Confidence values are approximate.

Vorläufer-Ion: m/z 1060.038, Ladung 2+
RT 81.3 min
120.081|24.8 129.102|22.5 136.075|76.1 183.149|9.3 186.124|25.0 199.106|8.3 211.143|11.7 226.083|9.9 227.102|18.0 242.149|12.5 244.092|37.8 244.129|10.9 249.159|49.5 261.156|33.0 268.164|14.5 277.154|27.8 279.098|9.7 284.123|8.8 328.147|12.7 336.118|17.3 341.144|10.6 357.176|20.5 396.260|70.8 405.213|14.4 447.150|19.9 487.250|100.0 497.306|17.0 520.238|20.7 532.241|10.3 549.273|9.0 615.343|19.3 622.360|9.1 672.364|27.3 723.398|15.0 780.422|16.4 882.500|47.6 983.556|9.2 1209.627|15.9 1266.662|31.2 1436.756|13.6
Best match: YLQDYGLGPETPLGKPENK
Posterior probability: 99%
Modified residues: none | Chemical formula: C96H147N23O31 | Explained intensity: 86% | Bonds covered: 12 of 18 | Protein: Fumarate reductase flavoprotein subunit (frdA, B4EWY7) | Residues: 263-281 | Taxon: Proteus mirabilis | Stretches of unproven order: Y1-L2, G6-L7, P9-E10, P12-L13, P16-E17, N18-K19
Fragment ions: 129.102: y1-H2O, 136.075: imm. Y, 183.149: int PL-CO, 186.124: int GK, 199.106: int TP, 211.143: int PL, 227.102: int PE, 242.149: int LQ, 244.092: int QD, 244.129: y2-NH3, 249.159: a2, 261.156: y2, 268.164: int LGP, 277.154: b2, 279.098: int DY, 284.123: int GPE, 328.147: int PET, 336.118: int DYG, 341.144: int PEN, 357.176: int LQD, 396.260: int PLGK, 405.213: b3, 487.250: y4, 520.238: b4, 615.343: y5, 672.364: y6, 882.500: y8, 983.556: y9, 1209.627: y11, 1266.662: y12, 1436.756: y14

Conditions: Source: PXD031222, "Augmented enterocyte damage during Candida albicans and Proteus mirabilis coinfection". Species in the dataset: Candida albicans and Proteus mirabilis HI4320. Sample details: strain: HI4320; medium: KBM cell culture medium; treatment: none (unconditioned medium); time: 5 h. Digestion was done with trypsin. MS instrument: Q Exactive HF.